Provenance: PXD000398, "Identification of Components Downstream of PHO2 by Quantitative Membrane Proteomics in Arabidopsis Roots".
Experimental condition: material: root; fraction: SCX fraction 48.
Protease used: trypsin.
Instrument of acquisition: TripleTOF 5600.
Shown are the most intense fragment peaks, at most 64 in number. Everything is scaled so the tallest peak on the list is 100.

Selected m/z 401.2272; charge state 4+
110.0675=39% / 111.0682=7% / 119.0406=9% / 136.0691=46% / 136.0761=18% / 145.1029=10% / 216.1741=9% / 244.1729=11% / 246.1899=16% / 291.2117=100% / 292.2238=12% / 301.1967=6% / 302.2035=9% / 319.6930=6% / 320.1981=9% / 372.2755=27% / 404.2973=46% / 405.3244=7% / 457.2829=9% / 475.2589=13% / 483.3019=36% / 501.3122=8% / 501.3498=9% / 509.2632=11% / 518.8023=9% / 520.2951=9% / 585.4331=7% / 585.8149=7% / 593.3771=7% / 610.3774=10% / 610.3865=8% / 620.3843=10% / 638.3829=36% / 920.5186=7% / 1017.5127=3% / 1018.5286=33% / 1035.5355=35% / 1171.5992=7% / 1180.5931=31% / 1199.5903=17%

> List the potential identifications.
* (+144.10)-VGVTHYFSYLK(+144.10), 99%

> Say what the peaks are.
291.2117: y1
404.2973: y2
244.1729: b1
301.1967: b2
501.3122: b4
638.3829: b5
319.6930: b5++
1035.5355: b8
483.3019: b4-H2O
1017.5127: b8-H2O
509.2632: b8-H2O++
1180.5931: b9-H2O
372.2755: a3
610.3774: a5
136.0761: immonium Y

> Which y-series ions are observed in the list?
y1 and y2.